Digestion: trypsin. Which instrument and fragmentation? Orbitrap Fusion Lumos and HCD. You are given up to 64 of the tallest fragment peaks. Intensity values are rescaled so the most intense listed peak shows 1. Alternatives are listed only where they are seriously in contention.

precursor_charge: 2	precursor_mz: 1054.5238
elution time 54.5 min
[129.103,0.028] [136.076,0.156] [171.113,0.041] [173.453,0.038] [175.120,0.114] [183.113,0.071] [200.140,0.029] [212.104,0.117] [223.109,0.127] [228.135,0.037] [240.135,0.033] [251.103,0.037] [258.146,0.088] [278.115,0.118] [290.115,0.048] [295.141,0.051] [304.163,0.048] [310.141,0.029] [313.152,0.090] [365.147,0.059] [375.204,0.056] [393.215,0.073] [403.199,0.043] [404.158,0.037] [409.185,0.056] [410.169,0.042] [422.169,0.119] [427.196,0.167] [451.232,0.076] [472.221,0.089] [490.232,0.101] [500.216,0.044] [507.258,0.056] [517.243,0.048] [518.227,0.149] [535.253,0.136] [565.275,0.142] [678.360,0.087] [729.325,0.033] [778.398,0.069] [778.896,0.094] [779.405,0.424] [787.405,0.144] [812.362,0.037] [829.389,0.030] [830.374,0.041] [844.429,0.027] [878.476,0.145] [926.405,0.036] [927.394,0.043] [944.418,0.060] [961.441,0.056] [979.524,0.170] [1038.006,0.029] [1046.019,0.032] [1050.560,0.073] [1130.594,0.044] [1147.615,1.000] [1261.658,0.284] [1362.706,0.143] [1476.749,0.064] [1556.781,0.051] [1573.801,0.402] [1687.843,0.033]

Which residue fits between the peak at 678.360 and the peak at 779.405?
The two peaks differ by 101.045; this matches threonine (T), residue mass 101.048.

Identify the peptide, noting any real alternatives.
IGSYNPNTNPATVTLNFER, probability 99%

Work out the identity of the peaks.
{"imm(Y)": 136.076, "b2": 171.113, "y1": 175.120, "int. LN-28": 200.140, "int. NP": 212.104, "int. SY-28": 223.109, "int. LN": 228.135, "b3-18": 240.135, "int. SY": 251.103, "b3": 258.146, "int. YN": 278.115, "int. PNT-18": 295.141, "y2": 304.163, "int. PNT": 313.152, "int. SYN": 365.147, "int. LNF": 375.204, "b4-18": 403.199, "int. GSYN": 422.169, "int. NPNT": 427.196, "y3": 451.232, "a5": 507.258, "b5-18": 517.243, "b5-17": 518.227, "b5": 535.253, "y4": 565.275, "y5": 678.360, "b7-17": 729.325, "y14-18^2": 778.398, "y14-17^2": 778.896, "y6": 779.405, "y14^2": 787.405, "b8-18": 829.389, "b8-17": 830.374, "y15^2": 844.429, "y7": 878.476, "b9-17": 944.418, "b9": 961.441, "y8": 979.524, "prec-17^2": 1046.019, "y9": 1050.560, "y10-17": 1130.594, "y10": 1147.615, "y11": 1261.658, "y12": 1362.706, "y13": 1476.749, "y14-17": 1556.781, "y14": 1573.801, "y15": 1687.843}

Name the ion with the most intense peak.
The annotation at m/z 1147.615 is y10, which stands for the last 10 residues (PATVTLNFER), charge 1+.